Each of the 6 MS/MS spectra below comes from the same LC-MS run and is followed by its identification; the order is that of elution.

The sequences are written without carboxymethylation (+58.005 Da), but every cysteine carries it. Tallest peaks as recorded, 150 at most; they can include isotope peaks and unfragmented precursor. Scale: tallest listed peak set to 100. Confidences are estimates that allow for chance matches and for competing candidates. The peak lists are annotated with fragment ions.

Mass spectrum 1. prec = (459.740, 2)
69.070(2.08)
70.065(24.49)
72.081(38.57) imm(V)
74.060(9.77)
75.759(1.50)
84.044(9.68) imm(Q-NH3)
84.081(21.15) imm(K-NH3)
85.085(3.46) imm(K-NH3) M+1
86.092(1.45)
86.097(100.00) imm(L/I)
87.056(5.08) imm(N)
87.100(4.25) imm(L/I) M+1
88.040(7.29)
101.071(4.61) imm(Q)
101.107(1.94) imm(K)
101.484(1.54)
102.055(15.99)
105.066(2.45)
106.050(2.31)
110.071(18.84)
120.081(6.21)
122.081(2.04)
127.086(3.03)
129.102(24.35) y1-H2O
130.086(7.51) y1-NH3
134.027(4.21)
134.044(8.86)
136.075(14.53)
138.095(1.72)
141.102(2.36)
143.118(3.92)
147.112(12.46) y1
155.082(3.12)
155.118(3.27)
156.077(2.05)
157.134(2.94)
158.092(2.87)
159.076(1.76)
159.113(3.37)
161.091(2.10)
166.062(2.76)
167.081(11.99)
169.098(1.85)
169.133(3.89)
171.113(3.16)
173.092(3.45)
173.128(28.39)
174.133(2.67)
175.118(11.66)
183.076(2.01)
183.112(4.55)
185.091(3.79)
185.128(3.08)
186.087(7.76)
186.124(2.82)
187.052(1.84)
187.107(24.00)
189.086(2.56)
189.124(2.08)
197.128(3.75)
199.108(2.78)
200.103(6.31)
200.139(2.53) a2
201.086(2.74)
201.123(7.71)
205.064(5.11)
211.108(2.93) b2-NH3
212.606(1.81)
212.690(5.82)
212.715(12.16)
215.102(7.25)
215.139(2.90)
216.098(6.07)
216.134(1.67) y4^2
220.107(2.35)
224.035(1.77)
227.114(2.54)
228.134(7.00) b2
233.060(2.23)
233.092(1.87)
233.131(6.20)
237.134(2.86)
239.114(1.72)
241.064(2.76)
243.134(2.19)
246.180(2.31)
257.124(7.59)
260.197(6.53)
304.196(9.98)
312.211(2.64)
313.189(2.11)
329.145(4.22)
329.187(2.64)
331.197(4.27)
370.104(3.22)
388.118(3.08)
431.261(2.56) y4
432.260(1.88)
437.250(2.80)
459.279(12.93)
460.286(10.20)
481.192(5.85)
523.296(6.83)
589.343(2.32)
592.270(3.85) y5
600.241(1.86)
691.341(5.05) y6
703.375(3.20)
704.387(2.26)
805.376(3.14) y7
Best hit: INVCVGQK
Probability correct: 95%
Molecular formula: C38H67N11O13S
Share of listed intensity explained: 36%

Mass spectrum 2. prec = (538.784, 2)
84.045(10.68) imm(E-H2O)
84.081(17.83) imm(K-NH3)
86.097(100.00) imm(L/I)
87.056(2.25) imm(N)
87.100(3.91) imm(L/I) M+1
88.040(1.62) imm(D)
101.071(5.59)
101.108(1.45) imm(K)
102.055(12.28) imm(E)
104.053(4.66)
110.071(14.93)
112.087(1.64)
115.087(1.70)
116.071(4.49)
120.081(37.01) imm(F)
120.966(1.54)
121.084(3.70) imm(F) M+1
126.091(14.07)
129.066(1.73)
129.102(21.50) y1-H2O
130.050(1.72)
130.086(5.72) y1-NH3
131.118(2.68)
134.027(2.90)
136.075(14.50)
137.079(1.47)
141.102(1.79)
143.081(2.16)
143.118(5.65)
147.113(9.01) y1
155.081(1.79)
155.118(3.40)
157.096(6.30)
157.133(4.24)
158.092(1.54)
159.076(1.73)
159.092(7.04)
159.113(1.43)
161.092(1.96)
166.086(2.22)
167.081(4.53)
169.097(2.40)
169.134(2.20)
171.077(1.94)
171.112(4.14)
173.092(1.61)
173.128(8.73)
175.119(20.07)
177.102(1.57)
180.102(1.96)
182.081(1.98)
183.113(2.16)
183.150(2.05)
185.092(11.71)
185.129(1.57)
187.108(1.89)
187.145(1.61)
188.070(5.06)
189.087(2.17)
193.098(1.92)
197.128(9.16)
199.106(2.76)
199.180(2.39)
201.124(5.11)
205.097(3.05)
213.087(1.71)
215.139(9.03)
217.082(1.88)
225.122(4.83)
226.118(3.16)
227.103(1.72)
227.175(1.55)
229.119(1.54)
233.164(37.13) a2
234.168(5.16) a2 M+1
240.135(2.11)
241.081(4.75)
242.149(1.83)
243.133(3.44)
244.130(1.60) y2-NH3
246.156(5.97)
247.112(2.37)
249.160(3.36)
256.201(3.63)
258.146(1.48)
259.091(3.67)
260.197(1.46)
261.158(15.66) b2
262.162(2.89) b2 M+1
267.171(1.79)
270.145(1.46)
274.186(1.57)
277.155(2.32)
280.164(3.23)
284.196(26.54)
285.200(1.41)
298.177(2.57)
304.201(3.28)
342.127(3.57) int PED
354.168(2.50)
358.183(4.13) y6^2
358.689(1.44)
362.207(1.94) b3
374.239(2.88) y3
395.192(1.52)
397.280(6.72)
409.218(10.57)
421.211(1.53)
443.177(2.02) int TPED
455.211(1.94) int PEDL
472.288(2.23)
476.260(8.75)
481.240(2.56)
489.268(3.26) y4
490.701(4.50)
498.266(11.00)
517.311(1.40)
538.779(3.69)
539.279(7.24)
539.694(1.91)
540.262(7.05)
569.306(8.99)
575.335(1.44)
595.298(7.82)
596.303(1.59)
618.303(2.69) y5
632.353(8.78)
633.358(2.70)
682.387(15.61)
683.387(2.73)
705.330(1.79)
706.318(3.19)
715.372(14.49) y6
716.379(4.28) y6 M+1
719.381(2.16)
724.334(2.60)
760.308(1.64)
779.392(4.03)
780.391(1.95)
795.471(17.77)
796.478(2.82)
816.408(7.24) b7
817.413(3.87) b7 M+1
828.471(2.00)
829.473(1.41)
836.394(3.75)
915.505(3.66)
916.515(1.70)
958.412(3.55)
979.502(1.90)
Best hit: FITPEDLNK
Probability correct: 99%
Molecular formula: C49H77N11O16
Share of listed intensity explained: 40%
Protein: Heat shock 70 kDa protein 4L (HSPA4L, A0A8I3WMV3)
Taxon: Callithrix jacchus

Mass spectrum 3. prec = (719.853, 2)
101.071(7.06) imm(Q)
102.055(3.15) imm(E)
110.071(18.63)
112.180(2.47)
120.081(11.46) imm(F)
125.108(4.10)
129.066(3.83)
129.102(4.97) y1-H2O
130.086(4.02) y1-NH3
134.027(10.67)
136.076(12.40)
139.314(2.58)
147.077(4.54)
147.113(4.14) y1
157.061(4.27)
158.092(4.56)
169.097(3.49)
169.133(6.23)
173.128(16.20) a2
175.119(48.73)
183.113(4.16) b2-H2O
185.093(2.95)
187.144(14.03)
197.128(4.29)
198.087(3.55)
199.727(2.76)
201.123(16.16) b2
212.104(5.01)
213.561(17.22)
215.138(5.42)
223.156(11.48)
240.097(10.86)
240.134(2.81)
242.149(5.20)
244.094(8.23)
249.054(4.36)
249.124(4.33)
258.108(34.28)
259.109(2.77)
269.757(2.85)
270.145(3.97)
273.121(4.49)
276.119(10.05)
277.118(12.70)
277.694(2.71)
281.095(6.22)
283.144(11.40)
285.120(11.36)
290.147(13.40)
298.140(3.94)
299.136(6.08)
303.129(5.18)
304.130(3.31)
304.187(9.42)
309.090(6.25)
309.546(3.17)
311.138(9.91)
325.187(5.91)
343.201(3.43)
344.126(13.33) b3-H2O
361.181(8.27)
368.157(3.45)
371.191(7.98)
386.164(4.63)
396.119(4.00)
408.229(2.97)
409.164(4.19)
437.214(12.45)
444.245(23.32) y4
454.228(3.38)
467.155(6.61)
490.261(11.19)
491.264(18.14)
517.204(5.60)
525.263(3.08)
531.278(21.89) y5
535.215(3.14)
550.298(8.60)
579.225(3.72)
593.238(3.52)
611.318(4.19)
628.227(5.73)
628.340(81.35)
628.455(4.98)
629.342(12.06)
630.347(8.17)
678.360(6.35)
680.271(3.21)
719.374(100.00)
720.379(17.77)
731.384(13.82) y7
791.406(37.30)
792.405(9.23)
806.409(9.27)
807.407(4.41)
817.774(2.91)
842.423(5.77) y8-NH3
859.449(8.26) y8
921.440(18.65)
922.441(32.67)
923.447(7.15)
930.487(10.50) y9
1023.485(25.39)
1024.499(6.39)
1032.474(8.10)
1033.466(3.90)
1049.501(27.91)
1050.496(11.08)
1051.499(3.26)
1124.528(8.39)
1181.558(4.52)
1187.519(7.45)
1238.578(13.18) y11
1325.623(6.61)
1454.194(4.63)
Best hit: LSCFAQTVSPAEK
Probability correct: 90%
Molecular formula: C62H99N15O22S
Share of listed intensity explained: 15%
Protein: Fascin (FSCN1, U3E7B0)
Taxon: Callithrix jacchus
Probable co-eluting peptide: SSTIQDQQLFDR/2 at m/z 719.35, with y1 = 175.119, b3 = 276.119, y2 = 290.147, y3 = 437.214, y4 = 550.298, y5 = 678.360, y7 = 921.440, y8 = 1049.501

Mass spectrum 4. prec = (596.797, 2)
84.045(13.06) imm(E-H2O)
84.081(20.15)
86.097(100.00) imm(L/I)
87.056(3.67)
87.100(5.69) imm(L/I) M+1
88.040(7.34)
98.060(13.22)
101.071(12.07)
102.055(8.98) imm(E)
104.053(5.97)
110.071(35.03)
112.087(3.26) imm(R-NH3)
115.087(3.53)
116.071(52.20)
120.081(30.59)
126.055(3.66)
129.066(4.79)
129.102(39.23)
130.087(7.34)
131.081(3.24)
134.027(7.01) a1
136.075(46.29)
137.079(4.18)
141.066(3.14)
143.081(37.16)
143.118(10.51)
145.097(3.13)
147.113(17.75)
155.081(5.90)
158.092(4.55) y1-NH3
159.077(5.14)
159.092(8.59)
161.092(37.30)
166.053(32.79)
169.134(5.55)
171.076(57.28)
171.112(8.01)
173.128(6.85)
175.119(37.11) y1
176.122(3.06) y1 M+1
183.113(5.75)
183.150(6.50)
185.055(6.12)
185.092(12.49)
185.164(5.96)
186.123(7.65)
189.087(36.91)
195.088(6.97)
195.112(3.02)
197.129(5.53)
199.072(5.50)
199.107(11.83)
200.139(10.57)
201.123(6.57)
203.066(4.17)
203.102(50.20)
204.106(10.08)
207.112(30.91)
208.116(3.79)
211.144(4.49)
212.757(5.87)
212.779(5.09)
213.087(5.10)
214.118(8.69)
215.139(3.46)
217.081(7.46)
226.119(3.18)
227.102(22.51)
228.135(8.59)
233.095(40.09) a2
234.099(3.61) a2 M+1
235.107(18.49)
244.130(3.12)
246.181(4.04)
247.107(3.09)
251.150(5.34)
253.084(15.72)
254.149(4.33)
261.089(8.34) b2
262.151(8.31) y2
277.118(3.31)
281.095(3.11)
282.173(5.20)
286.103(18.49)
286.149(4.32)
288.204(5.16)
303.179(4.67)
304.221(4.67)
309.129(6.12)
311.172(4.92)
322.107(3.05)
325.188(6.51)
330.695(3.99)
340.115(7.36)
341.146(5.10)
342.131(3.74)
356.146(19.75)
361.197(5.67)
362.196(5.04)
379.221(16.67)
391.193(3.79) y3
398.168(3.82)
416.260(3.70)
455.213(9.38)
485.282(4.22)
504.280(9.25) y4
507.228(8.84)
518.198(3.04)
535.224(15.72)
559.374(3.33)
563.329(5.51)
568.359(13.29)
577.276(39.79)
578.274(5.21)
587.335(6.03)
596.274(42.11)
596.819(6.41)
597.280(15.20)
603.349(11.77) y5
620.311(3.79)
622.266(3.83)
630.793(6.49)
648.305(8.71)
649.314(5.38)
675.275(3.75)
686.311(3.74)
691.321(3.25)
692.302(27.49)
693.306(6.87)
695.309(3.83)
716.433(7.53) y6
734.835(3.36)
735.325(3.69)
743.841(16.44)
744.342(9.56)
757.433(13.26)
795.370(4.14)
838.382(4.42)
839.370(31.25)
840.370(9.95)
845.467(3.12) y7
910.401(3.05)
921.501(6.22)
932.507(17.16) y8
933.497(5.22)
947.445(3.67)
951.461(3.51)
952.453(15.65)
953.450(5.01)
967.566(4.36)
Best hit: CVSELVIESR
Probability correct: 99%
Molecular formula: C49H85N13O19S
Share of listed intensity explained: 17%

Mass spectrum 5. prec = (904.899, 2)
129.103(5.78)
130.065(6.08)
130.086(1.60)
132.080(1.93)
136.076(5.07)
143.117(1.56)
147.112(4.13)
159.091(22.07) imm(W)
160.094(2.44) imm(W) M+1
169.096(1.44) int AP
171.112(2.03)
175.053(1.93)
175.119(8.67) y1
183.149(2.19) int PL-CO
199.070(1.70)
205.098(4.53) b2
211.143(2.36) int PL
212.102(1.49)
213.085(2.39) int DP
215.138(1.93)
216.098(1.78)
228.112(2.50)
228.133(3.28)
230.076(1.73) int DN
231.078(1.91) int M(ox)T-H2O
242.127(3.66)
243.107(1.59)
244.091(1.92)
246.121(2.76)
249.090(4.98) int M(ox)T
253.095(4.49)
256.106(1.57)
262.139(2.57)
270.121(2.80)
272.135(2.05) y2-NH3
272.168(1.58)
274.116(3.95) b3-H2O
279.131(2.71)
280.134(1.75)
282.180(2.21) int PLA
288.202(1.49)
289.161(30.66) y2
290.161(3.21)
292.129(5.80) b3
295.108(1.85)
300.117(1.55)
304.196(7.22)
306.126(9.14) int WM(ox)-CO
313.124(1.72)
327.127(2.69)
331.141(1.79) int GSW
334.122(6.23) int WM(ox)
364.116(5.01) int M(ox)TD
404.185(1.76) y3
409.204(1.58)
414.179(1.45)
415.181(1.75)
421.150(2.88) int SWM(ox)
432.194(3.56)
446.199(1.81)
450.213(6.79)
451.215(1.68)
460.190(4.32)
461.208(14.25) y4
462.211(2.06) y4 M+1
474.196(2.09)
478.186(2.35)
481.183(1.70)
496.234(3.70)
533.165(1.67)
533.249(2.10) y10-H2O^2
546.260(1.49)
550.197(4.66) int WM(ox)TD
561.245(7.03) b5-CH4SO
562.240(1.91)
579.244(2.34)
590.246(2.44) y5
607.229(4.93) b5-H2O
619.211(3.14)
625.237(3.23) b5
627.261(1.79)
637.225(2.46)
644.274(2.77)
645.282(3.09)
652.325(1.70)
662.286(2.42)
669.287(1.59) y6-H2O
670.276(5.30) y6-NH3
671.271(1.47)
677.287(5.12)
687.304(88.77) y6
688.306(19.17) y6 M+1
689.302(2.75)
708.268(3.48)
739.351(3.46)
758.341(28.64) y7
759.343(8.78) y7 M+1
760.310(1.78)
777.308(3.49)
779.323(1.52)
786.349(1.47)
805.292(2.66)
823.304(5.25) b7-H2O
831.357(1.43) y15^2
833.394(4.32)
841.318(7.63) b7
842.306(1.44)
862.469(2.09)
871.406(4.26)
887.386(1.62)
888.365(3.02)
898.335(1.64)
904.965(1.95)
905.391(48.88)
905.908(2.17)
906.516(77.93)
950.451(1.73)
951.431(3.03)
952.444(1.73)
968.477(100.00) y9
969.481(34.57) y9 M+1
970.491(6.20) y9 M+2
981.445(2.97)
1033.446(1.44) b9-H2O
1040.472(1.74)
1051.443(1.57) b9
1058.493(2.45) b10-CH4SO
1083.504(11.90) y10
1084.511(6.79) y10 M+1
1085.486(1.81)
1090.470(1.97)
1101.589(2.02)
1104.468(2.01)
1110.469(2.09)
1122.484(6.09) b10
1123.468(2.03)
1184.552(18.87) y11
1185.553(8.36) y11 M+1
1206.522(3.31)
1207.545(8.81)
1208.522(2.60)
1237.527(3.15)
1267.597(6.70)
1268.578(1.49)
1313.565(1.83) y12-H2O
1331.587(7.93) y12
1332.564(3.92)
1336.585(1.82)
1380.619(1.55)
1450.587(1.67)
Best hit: FGSWM(ox)TDPLAPEGDNR
Probability correct: 99%
Molecular formula: C78H113N21O27S
Share of listed intensity explained: 59%

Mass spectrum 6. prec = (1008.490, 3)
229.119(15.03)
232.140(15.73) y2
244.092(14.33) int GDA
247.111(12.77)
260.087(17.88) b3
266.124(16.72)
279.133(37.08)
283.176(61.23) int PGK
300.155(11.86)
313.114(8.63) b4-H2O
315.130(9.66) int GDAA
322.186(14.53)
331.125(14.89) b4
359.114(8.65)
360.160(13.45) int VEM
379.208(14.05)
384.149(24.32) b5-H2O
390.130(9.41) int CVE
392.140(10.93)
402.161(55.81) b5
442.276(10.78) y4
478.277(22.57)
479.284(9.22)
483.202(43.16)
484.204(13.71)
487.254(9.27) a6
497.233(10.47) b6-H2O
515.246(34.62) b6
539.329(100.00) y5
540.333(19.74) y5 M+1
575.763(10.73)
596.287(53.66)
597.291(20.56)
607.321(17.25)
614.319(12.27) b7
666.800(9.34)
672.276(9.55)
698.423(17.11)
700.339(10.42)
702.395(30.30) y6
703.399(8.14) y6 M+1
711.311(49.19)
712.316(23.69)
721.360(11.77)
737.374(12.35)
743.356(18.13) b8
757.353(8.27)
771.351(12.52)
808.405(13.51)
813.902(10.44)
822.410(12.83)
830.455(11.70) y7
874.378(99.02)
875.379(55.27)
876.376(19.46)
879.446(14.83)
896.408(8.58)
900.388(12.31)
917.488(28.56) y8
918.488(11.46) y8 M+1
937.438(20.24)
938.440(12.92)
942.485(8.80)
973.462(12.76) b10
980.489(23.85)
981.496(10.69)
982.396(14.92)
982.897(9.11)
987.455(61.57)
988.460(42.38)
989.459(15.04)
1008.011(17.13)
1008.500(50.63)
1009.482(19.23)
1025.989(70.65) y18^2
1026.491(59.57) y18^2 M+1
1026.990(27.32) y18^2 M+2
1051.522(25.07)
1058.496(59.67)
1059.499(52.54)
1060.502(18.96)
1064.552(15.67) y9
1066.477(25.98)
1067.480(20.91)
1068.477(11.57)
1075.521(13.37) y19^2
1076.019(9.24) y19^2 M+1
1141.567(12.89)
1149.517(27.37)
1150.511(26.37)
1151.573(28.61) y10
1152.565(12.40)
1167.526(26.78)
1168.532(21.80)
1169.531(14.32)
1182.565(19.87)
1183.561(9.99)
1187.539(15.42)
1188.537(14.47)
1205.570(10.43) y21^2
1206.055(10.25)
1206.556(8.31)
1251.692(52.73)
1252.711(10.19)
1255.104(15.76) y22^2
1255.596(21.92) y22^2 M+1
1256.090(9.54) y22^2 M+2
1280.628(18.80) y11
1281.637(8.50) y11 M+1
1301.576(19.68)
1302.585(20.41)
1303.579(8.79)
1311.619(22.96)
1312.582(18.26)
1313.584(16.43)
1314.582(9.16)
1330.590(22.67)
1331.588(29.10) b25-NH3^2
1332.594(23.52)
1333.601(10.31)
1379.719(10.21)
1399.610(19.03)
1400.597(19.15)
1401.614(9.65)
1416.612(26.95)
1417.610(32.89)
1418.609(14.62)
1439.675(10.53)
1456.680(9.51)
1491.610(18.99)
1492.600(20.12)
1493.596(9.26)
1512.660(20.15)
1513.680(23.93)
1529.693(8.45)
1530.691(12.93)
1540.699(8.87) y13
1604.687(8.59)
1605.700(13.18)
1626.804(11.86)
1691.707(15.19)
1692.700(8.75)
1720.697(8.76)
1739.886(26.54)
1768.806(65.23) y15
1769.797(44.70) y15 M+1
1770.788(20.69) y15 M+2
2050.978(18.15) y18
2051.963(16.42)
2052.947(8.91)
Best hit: SGDAAIVEMVPGKPMCVESFSQYPPLGR
Probability correct: 90%
Molecular formula: C132H207N33O42S3
Share of listed intensity explained: 33%

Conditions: The study covers Callithrix jacchus and Mus musculus. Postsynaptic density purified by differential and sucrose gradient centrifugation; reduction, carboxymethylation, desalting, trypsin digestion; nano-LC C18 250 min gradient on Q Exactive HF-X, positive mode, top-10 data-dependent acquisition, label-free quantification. Recorded for this sample: health: normal; time: adult; extract: postsynaptic density fraction. The digest was prepared with trypsin. Fragment spectra were generated by HCD and measured on Q Exactive HF-X.